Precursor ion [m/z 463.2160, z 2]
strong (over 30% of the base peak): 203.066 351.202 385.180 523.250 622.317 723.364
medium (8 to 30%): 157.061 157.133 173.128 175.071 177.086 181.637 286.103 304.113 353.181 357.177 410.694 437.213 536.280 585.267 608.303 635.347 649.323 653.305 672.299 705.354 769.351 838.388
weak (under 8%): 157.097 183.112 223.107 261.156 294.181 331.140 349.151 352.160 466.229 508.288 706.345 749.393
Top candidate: SDTVGDGFK - 99%
Mods: none
Chemical formula: C39H60N10O16
Error: -1.5 ppm
Bonds covered: 7 of 8
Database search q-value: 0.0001
Protein's organism: Saccharomyces cerevisiae
Precursor neutral mass: 924.417 Da
Peak assignments: y2 +FK 294.181 | y3 +G 351.202 | y4 +D 466.229 | y5 +G 523.250 | y6 +V 622.317 | y7 +T 723.364 | y8 +D 838.388 | b2 +SD 203.066 | b3 +T 304.113 | y7-H2O 705.354 | y7-NH3 706.345 | y7-H2O++ 353.181 | y8-H2O++ 410.694 | b3-H2O 286.103 | a2 175.071 | internal VG 157.097

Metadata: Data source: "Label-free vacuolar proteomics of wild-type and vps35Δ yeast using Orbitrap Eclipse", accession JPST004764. In terms of species, the sample is from Saccharomyces cerevisiae. The sample: strain: BY4741; material: isolated vacuoles; genotype: vps35 deletion; time: stationary phase. Enzymatic digestion was performed using trypsin. Which instrument and fragmentation? Orbitrap Eclipse and HCD.